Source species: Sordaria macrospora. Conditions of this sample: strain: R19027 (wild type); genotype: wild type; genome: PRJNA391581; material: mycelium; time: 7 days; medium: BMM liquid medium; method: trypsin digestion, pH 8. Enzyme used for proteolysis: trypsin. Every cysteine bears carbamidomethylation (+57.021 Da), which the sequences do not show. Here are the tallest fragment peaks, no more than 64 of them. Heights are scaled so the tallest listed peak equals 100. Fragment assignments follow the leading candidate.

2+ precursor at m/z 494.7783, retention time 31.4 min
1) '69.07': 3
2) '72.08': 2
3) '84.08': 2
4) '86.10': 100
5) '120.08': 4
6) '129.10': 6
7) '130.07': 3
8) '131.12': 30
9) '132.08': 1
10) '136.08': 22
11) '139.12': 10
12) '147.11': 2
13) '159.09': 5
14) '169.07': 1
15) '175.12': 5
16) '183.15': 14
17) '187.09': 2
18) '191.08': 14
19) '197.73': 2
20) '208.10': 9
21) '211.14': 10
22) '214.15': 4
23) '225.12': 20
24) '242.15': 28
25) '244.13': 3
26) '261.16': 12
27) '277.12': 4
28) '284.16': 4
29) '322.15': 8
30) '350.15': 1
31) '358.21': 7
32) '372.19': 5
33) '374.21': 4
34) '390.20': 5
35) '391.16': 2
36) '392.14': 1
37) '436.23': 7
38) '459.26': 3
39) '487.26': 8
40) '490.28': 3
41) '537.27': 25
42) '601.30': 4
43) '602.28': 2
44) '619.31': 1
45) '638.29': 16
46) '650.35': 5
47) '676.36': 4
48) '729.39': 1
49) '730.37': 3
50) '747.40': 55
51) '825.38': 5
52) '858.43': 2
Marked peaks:
84.08  imm(K-NH3)
86.10  imm(L/I)
120.08  imm(F)
129.10  y1-H2O
147.11  y1
183.15  internal PI-CO
211.14  internal PI
214.15  a2
225.12  b2-NH3
242.15  b2
244.13  y2-NH3
261.16  y2
277.12  internal FE
358.21  internal PIF
372.19  y3-H2O
374.21  y6++
390.20  y3
391.16  internal FEN
487.26  internal PIFE
537.27  y4
601.30  internal PIFEN
650.35  y5
729.39  y6-H2O
730.37  y6-NH3
747.40  y6
858.43  y7-NH3
Best match: IQPIFENK
Estimated confidence: 99%
Competing matches: none in contention
Elemental formula: C46H73N11O13 | Explained intensity: 67% | Bond coverage: 6 of 7 | Protein: MEMO1 protein (SMACR_07390, A0A8S8ZME7) | Position in protein: 232-239 | Taxon: Sordaria macrospora | Neutral mass: 987.542 Da | Residues the ladder does not order: I1-Q2